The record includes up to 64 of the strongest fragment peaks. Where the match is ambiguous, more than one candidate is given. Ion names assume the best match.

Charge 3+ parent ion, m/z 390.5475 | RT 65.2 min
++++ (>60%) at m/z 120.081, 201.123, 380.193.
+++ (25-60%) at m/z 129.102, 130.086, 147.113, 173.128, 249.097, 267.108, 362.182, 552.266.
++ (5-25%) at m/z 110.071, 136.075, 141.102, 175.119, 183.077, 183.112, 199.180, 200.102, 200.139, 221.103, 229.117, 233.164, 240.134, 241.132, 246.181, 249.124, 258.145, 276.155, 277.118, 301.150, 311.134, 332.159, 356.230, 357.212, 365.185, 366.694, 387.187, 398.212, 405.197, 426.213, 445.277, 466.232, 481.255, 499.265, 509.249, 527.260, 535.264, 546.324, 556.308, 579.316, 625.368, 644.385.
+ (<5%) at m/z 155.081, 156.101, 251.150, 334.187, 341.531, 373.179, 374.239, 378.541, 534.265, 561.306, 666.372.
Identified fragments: {"y1+": 147.113, "y2+": 246.181, "y3+": 374.239, "y4+": 445.277, "y5+": 546.324, "b2+": 267.108, "b3+": 380.193, "b4+": 527.260, "y1-H2O+": 129.102, "y1-NH3+": 130.086, "y3-H2O+": 356.230, "y3-NH3+": 357.212, "y6-H2O+": 625.368, "b2-H2O+": 249.097, "b3-H2O+": 362.182, "b4-H2O+": 509.249, "a4+": 499.265, "internal AQ": 200.102, "internal HL": 251.150, "internal TAQ": 301.150, "Imm-H": 110.071, "Imm-F": 120.081}
Peptide call: EHLFPTAQVK - near certain, 99%
Modified residues: none
Chemical formula: C54H84N14O15
Theoretical neutral mass: 1168.6241 Da
Share of listed intensity explained: 51%
Bonds covered: 8 of 9
Order not shown by the fragments: E1-H2

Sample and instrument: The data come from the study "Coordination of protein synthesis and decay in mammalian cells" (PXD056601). Sample from Mus musculus. Digest: trypsin. The fragmentation method was HCD, and the measurements were made on Orbitrap Exploris 480.